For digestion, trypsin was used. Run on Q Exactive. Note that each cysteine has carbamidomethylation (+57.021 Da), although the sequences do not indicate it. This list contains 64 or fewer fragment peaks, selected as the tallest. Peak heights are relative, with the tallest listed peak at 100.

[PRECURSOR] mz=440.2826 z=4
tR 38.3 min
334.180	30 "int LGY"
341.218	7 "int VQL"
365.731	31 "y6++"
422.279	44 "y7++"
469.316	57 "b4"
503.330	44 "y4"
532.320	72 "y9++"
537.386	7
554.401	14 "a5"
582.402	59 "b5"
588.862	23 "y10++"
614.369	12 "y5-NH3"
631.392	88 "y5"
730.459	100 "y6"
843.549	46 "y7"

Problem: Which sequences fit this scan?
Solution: KVQLLLGYLVQSIKR
ID confidence: 0.99

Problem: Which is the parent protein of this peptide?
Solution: Alternative NAD(P)H-ubiquinone oxidoreductase C1, chloroplastic/mitochondrial (NDC1, Q8GXR9), residues 303 to 317 (not unique: other genes encoding it, 1).

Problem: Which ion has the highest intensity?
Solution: m/z 730.459 is due to y6, that is, the last 6 residues (VQSIKR), charge 1+.